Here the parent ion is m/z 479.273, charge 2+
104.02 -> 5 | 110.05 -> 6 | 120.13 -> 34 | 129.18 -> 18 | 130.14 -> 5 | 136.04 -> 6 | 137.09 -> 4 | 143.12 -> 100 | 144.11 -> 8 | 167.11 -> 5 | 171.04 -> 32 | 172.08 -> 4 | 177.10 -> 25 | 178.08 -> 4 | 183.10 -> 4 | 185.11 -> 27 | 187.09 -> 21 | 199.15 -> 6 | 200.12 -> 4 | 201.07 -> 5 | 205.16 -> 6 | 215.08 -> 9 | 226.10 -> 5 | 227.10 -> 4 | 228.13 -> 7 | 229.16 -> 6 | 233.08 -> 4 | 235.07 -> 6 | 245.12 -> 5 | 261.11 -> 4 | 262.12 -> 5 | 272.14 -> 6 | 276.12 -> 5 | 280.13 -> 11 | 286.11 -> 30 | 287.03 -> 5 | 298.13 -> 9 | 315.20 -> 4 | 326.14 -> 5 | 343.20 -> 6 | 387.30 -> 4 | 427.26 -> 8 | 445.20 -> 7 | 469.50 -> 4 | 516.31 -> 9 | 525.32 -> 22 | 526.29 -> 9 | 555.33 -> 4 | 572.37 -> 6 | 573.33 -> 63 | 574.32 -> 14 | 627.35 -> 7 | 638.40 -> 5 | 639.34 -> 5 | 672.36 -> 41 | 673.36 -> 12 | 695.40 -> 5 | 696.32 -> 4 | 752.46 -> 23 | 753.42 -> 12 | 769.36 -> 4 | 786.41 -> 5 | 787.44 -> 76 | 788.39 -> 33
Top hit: AVDVGAFLR[Label:13C(6)15N(4)]
Reliability: 99%
Molecular formula: C37[13C]6H70N8[15N]4O12 | Theoretical neutral mass: 956.5319 Da | Protein: Centromere protein T (CENPT, Q96BT3)
Explained peaks: imm. F 120.13 | a2 143.12 | y1-H2O 167.11 | b2 171.04 | y1 185.11 | y2-H2O 280.13 | b3 286.11 | y2 298.13 | y3-H2O 427.26 | y3 445.20 | y4 516.31 | y5-H2O 555.33 | y5 573.33 | y5 13C 574.32 | y6 672.36 | y6 13C 673.36 | y7-H2O 769.36 | y7 787.44 | y7 13C 788.39

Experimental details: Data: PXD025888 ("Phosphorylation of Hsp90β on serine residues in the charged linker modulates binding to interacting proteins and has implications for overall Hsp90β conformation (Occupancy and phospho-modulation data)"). Biological source: Homo sapiens. The instrument used was Orbitrap Fusion. MS2 resolution: low (0.5 m/z tolerance).